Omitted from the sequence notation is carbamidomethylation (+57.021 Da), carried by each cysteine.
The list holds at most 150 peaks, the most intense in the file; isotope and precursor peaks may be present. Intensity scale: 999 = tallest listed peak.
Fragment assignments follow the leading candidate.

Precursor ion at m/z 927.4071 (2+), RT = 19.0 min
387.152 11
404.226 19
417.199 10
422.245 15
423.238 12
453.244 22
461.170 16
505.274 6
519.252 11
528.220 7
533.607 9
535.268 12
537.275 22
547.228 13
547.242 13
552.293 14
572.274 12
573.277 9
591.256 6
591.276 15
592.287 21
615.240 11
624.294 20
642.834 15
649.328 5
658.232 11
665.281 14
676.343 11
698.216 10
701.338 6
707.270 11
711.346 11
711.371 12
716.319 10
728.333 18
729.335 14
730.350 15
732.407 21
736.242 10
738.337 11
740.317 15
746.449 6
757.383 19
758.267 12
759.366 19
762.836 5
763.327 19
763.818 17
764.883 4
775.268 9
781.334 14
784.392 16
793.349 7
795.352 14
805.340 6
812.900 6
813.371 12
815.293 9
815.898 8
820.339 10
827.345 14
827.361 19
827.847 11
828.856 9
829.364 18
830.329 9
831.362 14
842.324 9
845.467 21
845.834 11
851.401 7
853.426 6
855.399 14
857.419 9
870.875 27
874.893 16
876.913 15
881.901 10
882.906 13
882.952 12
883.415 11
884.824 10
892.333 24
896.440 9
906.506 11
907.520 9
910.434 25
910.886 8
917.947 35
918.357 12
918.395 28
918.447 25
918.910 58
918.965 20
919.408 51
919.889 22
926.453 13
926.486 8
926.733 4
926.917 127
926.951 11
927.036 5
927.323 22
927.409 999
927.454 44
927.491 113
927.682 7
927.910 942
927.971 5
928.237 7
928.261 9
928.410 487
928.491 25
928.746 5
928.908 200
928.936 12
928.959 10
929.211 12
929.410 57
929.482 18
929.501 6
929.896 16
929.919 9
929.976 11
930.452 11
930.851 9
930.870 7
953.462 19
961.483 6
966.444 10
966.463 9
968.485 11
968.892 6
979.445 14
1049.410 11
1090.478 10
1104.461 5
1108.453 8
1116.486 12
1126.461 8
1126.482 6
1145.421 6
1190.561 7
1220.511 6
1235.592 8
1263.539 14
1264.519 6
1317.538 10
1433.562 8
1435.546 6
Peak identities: y3 (422.245), y4 (537.275), y5 (624.294), y6 (738.337), y8 (966.444), y9 (1126.461), y10 (1263.539), y12++ (762.836), y13++ (827.345), y14++ (870.875), b5 (591.276), b6 (728.333), b9 (1116.486), b11 (1317.538), y3-H2O (404.226), y4-H2O (519.252), y9-H2O (1108.453), b14-NH3++ (845.834), parent-H2O++ (918.395), parent-NH3++ (918.910), parent++ (927.409), internal ENFH (528.220), b6 isotope (729.335), y13++ isotope (827.847), parent-NH3++ isotope (919.408)
Possible identities:
1. ISENFHCDLNSDQFK [near certain, 99%]
Formula: C79H116N22O28S; Theoretical neutral mass: 1852.8050 Da; Mass error: -2.9 ppm; Matched intensity: 30%; From protein: Dedicator of cytokinesis protein 8 (DOCK8, Q8NF50); Position in protein: 299-313; Taxon: Homo sapiens; Neutral mass: 1852.800 Da; Order not shown by the fragments: N4-F5, D8-L9, Q13-K15

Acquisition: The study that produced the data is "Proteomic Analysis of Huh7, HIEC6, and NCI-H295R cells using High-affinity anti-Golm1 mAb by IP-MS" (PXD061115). Sample: Homo sapiens. Conditions of this sample: strain: NCI-H295R; treatment: control IgG pull-down; extract: immunoprecipitation. Protein digestion was performed with trypsin. Instrument of acquisition: Bruker Daltonics timsTOF series.